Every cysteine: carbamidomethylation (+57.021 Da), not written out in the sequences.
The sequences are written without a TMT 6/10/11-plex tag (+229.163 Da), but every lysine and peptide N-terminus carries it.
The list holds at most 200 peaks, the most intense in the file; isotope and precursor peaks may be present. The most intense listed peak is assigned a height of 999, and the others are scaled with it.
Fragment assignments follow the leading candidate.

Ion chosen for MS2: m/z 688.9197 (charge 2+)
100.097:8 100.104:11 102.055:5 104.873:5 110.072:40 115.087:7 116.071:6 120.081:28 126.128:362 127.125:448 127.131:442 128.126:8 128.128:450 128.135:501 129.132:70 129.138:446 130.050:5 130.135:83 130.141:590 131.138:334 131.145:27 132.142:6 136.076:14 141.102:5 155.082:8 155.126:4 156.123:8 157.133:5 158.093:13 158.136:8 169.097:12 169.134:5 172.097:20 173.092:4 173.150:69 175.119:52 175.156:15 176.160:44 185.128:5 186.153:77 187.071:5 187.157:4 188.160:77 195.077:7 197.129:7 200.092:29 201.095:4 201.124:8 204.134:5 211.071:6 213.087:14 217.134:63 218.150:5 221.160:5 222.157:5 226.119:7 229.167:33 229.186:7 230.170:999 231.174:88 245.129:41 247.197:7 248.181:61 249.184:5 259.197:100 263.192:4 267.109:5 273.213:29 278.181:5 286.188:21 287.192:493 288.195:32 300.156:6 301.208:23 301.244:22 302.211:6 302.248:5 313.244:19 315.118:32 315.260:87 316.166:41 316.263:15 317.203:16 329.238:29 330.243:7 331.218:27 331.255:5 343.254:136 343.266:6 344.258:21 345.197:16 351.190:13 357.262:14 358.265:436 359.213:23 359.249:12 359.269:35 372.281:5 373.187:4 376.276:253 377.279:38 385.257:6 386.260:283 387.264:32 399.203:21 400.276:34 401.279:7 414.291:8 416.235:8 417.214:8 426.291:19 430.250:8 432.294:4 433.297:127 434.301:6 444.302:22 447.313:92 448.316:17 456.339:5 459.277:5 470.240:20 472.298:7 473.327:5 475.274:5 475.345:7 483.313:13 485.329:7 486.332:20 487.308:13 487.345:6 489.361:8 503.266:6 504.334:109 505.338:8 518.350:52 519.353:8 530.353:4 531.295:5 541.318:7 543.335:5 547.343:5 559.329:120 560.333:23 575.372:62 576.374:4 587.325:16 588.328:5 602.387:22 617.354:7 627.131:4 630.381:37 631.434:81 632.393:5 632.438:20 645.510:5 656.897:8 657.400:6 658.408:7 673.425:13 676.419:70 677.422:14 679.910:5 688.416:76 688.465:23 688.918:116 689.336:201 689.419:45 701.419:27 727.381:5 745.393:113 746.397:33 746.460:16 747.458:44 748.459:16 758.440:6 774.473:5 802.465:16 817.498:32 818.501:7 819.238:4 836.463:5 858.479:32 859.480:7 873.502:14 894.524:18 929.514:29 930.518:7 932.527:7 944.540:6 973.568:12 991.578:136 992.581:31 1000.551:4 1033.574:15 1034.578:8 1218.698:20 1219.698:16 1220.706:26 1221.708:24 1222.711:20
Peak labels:
  376.276 y1
  433.297 y2
  504.334 y3
  575.372 y4
  676.419 y5
  747.458 y6
  894.524 y7
  991.578 y8
  287.192 b1
  386.260 b2
  483.313 b3
  630.381 b4
  701.419 b5
  802.465 b6
  873.502 b7
  944.540 b8
  359.249 y1-NH3
  487.308 y3-NH3
  658.408 y5-H2O
  973.568 y8-H2O
  259.197 a1
  358.265 a2
  602.387 a4
  673.425 a5
  774.473 a6
  679.910 parent-H2O^2
  688.918 parent^2
  155.082 internal AT-H2O
  169.134 internal VP-CO
  173.092 internal AT
  197.129 internal VP
  217.134 internal PF-CO
  245.129 internal PF
  316.166 internal PFA
  417.214 internal PFAT
  120.081 imm F
  230.170 tag ion
  126.128 tag reporter
  127.125 tag reporter
  127.131 tag reporter
  128.126 tag reporter
  128.128 tag reporter
  128.135 tag reporter
  129.132 tag reporter
  129.138 tag reporter
  130.135 tag reporter
  130.141 tag reporter
  131.138 tag reporter
  131.145 tag reporter
  132.142 tag reporter M+1
  231.174 tag ion M+1
  288.195 b1 M+1
  359.269 a2 M+1
  377.279 y1 M+1
  387.264 b2 M+1
  434.301 y2 M+1
  505.338 y3 M+1
  576.374 y4 M+1
  677.422 y5 M+1
  689.419 parent^2 M+1
  748.459 y6 M+1
  992.581 y8 M+1
Candidate: GVPFATAAGK
Reliability: high
Mass error: +1.4 ppm
Bond coverage: 9 of 9
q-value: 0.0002
Neutral mass: 1375.825 Da
Another precursor seems to contribute: ITDADLAAK/2 at m/z 688.42, with b2 444.302, y2 447.313, y3 518.350, b3 559.329, y4 631.434, b5 745.393, y5 746.460, y6 817.498, b6 858.479, b7 929.514, y7 932.527, b8 1000.551, y8 1033.574

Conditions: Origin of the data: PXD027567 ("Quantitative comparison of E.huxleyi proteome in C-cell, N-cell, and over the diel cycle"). The sample originates from Emiliania huxleyi. Cleavage enzyme: trypsin. Recorded with HCD fragmentation (instrument: Q Exactive HF).